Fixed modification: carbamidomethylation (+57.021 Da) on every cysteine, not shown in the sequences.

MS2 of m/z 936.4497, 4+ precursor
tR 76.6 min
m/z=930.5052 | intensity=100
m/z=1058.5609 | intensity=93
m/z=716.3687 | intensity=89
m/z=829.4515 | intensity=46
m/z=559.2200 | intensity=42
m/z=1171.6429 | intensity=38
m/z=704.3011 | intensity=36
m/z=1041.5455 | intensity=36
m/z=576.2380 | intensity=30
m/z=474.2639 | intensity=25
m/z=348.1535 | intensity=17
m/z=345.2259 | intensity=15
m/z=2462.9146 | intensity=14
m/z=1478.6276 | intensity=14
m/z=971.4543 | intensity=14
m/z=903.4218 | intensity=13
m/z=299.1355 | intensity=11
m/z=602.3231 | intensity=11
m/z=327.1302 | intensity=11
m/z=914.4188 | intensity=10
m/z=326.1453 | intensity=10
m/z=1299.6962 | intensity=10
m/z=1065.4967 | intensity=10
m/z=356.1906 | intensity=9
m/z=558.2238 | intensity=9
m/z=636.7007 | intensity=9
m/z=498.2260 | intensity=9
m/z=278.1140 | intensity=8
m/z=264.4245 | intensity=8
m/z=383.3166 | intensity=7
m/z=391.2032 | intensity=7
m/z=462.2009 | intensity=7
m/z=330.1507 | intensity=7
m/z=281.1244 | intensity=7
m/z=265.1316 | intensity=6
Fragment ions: 278.1140 int. NY | 281.1244 int. PNS-H2O | 299.1355 int. PNS | 326.1453 b3 | 327.1302 int. YY | 345.2259 y3 | 348.1535 int. PYS | 356.1906 int. NQI | 391.2032 int. YLN | 462.2009 int. NPYS | 474.2639 y4 | 558.2238 b5-H2O | 559.2200 b5-NH3 | 576.2380 b5 | 602.3231 y5 | 704.3011 int. PNSYNQ | 716.3687 y6 | 829.4515 y7 | 930.5052 y8 | 971.4543 b9 | 1041.5455 y9-NH3 | 1058.5609 y9 | 1171.6429 y10 | 1299.6962 y11
Call: NNPYSPQGIETNYYLNPNSYNQIQTINQELGR (90%)
Modifications: none
Explained intensity: 87%
Measured neutral mass: 3741.770 Da

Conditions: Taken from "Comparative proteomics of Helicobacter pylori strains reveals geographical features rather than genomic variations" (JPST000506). Recorded for this sample: organism: Helicobacter pylori. Proteins were subjected to digestion with trypsin.